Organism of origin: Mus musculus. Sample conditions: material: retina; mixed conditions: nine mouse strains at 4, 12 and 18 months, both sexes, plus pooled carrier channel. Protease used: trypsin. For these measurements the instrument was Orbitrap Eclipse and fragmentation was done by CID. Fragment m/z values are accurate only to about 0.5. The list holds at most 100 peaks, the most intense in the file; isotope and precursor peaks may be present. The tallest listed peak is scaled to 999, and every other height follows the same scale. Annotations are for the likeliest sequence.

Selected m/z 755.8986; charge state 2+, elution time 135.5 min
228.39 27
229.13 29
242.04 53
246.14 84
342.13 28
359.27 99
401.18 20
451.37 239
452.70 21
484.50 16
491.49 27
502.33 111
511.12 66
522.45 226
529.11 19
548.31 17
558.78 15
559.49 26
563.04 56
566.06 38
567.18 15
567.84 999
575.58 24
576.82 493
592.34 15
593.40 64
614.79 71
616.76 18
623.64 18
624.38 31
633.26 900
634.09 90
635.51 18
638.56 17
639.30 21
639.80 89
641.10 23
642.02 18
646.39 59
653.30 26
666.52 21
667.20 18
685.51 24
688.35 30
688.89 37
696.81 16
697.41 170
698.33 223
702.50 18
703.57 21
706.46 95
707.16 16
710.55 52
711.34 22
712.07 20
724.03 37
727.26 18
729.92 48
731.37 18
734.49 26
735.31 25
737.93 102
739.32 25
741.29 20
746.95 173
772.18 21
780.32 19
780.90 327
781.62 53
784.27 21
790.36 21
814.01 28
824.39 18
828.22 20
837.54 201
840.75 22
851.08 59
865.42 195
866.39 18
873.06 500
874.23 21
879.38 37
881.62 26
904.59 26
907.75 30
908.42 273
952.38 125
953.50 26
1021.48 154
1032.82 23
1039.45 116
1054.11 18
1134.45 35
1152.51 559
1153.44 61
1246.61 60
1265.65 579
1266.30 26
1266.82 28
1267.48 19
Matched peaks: y2-NH3 229.13 | y2 246.14 | y3-NH3 342.13 | y3 359.27 | y6 646.39 | parent-H2O²⁺ 746.95 | a4 837.54 | b4 865.42 | b4 iso1 866.39 | b5 952.38 | b5 iso1 953.50 | b6-H2O 1021.48 | b6 1039.45 | b7-H2O 1134.45 | b7 1152.51 | b7 iso1 1153.44 | b8 1265.65
Likeliest peptide: (+304.21)-WDC(+57.02)VSSILQV - 0.99
Modifications: a TMTpro tag on the N-terminus and carbamidomethylation on C3
Molecular formula: C61[13C]7H108N14[15N]2O20S
Mass error: +0.3 ppm
Matched intensity: 27%
Organism: Mus musculus
Precursor neutral mass: 1509.783 Da
Specificity: one end was not made by the enzyme